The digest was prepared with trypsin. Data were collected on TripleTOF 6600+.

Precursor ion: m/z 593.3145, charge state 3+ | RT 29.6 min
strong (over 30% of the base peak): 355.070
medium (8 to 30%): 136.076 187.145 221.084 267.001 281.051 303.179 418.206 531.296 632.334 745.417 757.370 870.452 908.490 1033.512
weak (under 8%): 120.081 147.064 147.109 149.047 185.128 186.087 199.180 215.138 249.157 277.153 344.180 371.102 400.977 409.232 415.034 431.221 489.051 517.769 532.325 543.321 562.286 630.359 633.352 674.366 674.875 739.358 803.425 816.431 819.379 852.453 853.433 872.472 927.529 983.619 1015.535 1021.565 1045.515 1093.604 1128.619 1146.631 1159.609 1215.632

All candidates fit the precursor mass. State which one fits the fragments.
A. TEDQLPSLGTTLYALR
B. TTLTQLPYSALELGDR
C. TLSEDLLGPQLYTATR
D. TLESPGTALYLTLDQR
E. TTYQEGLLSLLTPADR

Answer: D
b and y ions with a match: 0 for A, 0 for B, 4 for C, 12 for D and 1 for E.

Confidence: 0.99
Ion assignments: y2 at 303.179; y3 at 418.206; y5 at 632.334; y6 at 745.417; y7 at 908.490; y8 at 1021.565; y12++ at 674.366; b2 at 215.138; b3 at 344.180; b8 at 757.370; b9 at 870.452; b10 at 1033.512; b8-H2O at 739.358; b9-H2O at 852.453; a2 at 187.145; int AL at 185.128; int LY-CO at 249.157; int LY at 277.153; immonium Y at 136.076